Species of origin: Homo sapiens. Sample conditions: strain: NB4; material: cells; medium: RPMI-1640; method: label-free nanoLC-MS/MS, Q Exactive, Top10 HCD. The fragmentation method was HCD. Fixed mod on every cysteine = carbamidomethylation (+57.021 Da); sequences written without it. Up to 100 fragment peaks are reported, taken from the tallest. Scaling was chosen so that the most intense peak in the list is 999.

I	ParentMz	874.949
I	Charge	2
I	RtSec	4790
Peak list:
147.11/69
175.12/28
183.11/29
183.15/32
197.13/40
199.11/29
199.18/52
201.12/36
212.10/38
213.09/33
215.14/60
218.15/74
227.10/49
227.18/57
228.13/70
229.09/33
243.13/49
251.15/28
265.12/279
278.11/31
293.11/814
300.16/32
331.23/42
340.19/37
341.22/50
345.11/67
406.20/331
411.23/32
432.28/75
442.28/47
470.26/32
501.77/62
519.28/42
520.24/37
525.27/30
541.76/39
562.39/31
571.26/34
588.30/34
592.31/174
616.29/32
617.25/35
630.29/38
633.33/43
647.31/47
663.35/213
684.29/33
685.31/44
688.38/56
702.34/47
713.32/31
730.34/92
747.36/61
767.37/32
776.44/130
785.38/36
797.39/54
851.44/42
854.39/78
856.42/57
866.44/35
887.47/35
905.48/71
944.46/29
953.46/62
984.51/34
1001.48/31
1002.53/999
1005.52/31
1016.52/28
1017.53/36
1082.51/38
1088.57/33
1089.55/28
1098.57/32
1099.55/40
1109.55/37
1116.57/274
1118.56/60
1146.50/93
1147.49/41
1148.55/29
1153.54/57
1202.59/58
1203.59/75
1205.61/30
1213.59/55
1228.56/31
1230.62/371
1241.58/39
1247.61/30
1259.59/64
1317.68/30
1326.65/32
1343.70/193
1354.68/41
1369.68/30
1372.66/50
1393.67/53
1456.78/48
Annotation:
m/z 147.11: y1
m/z 218.15: y2
m/z 331.23: y3
m/z 432.28: y4
m/z 592.31: y5
m/z 663.35: y6
m/z 776.44: y7
m/z 905.48: y8
m/z 1002.53: y9
m/z 501.77: y9^2
m/z 1116.57: y10
m/z 1230.62: y11
m/z 1343.70: y12
m/z 1456.78: y13
m/z 293.11: b2
m/z 406.20: b3
m/z 519.28: b4
m/z 633.33: b5
m/z 747.36: b6
m/z 201.12: y2-17
m/z 887.47: y8-18
m/z 984.51: y9-18
m/z 1098.57: y10-18
m/z 1099.55: y10-17
m/z 1213.59: y11-17
m/z 616.29: b5-17
m/z 730.34: b6-17
m/z 265.12: a2
m/z 866.44: precursor-17^2
m/z 197.13: internal TL-18
m/z 199.11: internal PE-28
m/z 199.18: internal IL-28
m/z 212.10: internal NP
m/z 215.14: internal TL
m/z 227.10: internal PE
m/z 227.18: internal IL
m/z 228.13: internal LN
m/z 229.09: internal NN
m/z 243.13: internal EI
m/z 340.19: internal PEL
m/z 341.22: internal ILN
m/z 470.26: internal EILN
m/z 571.26: internal PELAC
Interpretation: YEILNNPELACTLAK
Estimated probability: 0.99
Other candidates: -
Molecular formula: C77H125N19O25S
Calculated mass: 1747.8815 Da
Share of listed intensity explained: 70%
Measured neutral mass: 1747.883 Da